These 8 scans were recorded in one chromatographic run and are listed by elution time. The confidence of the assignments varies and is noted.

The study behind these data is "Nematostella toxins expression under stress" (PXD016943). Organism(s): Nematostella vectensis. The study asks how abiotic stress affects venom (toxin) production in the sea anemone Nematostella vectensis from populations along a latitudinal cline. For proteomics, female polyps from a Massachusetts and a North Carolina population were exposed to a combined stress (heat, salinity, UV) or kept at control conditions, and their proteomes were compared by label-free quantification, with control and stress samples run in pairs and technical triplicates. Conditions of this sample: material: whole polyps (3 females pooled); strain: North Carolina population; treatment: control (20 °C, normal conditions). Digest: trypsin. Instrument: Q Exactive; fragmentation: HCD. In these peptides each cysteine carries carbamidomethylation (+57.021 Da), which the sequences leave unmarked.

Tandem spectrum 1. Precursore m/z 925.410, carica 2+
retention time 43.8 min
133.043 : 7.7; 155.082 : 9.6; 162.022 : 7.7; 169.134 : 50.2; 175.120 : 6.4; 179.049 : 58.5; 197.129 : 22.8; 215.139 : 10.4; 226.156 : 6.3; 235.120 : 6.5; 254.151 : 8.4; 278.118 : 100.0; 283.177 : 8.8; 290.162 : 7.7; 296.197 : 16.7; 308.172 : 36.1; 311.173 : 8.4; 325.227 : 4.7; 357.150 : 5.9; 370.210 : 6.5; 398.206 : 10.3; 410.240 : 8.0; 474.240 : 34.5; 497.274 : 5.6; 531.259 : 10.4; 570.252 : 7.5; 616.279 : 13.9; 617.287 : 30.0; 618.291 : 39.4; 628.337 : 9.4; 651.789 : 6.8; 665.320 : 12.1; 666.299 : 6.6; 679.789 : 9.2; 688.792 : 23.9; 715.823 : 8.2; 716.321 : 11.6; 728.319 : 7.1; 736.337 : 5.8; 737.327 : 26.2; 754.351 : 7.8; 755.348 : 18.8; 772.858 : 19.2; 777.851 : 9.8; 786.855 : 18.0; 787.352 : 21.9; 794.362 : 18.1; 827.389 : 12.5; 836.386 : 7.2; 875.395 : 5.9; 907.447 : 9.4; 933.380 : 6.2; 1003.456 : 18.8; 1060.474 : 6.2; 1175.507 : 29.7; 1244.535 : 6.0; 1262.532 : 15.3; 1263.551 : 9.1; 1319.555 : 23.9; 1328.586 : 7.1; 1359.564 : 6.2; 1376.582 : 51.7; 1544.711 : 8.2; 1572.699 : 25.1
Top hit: unknown
Precursor neutral mass: 1848.805 Da

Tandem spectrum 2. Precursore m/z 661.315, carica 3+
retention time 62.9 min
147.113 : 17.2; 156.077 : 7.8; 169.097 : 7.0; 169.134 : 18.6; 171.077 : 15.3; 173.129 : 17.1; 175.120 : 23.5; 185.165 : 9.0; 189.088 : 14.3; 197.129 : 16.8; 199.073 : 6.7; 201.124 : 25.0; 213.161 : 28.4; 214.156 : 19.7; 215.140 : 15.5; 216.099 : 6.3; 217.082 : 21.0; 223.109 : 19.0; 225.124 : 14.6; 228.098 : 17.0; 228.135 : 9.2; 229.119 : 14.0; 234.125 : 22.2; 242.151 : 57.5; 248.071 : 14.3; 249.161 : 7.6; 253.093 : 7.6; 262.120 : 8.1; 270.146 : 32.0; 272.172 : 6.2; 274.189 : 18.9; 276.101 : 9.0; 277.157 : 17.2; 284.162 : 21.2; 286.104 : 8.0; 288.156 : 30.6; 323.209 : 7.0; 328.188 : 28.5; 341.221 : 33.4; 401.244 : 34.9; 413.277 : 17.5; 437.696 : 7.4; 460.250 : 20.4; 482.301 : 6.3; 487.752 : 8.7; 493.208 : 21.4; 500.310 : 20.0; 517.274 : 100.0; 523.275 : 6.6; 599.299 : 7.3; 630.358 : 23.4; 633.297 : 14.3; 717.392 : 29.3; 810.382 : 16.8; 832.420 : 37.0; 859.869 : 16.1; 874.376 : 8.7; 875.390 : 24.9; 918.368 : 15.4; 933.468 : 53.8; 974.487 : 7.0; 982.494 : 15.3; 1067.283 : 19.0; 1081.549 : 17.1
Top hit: ESSKCENTLTDSLGGEVR (secure)
Modified residues: only the fixed ones
Formula: C78H132N24O34S
Bonds covered: 9 of 17
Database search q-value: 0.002
Precursor neutral mass: 1980.923 Da
Peak labels: 175.120 (y(1)), 189.088 (a(2)), 199.073 (b(2)-H2O), 217.082 (b(2)), 228.135 (int LGG), 274.189 (y(2)), 286.104 (b(3)-H2O), 460.250 (y(4)), 517.274 (y(5)), 630.358 (y(6)), 717.392 (y(7)), 832.420 (y(8)), 918.368 (b(8)-H2O), 933.468 (y(9))

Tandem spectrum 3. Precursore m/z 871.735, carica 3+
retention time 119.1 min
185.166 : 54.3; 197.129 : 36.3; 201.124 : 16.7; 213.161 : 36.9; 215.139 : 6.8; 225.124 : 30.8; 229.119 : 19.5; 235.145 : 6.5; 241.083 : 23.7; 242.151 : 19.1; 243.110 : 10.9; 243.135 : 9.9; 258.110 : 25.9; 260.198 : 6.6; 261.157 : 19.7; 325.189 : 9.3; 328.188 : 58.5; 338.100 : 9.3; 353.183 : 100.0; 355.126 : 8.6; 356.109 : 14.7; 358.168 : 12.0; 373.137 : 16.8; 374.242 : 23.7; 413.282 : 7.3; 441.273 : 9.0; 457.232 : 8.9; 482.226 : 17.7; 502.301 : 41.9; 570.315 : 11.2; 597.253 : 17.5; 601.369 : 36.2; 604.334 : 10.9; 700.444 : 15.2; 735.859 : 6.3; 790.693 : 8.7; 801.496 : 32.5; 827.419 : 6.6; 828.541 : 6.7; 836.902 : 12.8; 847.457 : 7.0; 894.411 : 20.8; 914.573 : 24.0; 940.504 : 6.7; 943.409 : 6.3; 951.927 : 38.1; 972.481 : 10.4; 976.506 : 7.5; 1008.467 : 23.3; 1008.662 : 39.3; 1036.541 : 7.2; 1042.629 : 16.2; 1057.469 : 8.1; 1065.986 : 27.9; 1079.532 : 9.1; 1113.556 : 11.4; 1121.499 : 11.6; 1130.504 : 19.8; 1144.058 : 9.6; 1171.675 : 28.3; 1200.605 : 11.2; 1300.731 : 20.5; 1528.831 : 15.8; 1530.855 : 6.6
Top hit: not identified
Precursor neutral mass: 2612.183 Da

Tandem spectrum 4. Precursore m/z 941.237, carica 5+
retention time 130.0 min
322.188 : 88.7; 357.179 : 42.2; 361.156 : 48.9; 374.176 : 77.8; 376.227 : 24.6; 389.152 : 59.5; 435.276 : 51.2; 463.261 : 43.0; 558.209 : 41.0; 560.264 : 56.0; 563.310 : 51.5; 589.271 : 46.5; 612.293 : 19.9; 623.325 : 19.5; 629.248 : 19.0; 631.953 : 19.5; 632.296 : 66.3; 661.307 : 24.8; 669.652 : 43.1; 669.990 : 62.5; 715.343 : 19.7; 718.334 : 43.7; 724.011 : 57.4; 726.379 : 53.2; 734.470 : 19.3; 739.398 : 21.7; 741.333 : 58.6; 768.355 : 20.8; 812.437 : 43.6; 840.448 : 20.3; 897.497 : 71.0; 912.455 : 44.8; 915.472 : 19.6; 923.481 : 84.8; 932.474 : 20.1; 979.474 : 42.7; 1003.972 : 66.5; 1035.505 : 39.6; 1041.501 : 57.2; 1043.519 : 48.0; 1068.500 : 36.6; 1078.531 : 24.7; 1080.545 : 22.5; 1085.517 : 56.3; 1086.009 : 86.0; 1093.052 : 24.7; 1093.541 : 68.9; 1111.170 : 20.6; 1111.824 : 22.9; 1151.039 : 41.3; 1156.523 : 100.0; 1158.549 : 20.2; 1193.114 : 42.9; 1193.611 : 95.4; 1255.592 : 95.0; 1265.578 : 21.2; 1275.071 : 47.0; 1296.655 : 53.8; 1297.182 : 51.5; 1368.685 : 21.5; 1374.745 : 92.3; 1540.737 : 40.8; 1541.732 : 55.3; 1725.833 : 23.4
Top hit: no peptide assigned
Precursor neutral mass: 4701.149 Da

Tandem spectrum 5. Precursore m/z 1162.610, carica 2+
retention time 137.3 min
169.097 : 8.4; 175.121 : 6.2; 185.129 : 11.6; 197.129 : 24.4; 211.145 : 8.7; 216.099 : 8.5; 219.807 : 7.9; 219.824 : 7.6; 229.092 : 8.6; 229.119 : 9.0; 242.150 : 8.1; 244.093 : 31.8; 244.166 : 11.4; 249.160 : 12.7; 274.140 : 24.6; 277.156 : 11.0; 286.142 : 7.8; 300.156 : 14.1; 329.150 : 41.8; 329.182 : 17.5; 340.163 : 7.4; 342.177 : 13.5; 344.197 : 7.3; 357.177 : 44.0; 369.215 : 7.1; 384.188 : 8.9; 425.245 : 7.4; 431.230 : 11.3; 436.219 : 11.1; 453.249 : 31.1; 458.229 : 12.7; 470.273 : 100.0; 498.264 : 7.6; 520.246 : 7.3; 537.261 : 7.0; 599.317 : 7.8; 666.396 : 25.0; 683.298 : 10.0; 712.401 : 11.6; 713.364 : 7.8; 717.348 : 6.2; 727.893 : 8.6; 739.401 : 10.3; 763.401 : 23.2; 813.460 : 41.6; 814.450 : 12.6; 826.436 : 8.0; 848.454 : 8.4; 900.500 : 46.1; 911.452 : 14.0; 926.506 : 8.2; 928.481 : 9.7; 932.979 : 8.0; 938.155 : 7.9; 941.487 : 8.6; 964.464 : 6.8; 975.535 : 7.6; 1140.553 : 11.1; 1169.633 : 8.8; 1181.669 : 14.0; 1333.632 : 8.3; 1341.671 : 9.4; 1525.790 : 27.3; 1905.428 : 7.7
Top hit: unidentified
Precursor neutral mass: 2323.205 Da

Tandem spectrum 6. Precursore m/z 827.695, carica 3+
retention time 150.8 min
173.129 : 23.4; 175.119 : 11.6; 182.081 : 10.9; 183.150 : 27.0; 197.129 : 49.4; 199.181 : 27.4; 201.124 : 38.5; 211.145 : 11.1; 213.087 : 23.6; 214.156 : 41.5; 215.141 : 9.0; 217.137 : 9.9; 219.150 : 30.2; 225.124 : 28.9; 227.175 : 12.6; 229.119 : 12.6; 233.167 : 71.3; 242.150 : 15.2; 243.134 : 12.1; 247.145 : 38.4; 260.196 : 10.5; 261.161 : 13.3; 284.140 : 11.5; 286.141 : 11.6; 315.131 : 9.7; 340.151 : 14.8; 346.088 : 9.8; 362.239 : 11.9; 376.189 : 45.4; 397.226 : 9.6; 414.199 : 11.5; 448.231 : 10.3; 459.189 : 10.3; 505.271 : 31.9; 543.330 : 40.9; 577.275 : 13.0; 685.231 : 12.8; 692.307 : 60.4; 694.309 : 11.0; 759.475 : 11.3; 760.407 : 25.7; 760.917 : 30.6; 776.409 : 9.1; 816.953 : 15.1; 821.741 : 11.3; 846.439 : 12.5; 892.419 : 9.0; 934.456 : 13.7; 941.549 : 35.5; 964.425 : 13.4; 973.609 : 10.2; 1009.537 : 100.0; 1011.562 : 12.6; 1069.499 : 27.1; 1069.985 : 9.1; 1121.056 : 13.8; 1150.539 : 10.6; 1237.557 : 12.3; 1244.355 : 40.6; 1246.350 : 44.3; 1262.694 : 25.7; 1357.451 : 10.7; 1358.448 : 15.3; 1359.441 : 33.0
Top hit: no reliable match
Precursor neutral mass: 2480.063 Da

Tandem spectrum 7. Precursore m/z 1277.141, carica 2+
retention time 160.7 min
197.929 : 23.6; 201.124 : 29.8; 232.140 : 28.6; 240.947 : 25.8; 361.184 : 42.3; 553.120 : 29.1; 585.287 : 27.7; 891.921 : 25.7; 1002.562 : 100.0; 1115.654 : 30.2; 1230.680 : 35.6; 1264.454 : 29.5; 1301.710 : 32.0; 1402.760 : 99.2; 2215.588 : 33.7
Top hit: VTDYAEETEITADIGTALSLVEGR (probable)
Modified residues: none
Formula: C109H177N27O43
Bonds covered: 8 of 23
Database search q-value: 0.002
Precursor neutral mass: 2552.267 Da
Peak labels: 201.124 (b(2)), 232.140 (y(2)), 361.184 (y(3)), 1002.562 (y(10)), 1115.654 (y(11)), 1230.680 (y(12)), 1301.710 (y(13)), 1402.760 (y(14))

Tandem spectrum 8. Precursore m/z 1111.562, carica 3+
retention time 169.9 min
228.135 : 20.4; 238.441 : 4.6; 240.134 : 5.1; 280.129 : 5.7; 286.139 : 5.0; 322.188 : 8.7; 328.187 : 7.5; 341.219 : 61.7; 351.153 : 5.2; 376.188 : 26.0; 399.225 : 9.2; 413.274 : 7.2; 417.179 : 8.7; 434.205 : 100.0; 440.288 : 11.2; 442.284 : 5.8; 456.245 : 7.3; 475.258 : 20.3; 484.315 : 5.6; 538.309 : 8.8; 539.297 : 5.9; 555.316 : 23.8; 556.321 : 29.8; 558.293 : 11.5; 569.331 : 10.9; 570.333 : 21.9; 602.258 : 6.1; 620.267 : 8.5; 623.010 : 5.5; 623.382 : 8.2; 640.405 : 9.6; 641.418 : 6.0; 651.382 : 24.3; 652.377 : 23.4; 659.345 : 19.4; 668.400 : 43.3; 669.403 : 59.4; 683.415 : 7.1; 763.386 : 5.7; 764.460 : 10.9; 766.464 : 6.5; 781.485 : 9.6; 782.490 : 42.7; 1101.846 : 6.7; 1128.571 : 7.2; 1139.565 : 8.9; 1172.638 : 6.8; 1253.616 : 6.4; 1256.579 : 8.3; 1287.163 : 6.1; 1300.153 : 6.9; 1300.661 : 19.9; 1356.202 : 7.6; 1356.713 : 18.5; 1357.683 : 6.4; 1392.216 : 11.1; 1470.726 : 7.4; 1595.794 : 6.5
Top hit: unknown
Precursor neutral mass: 3331.664 Da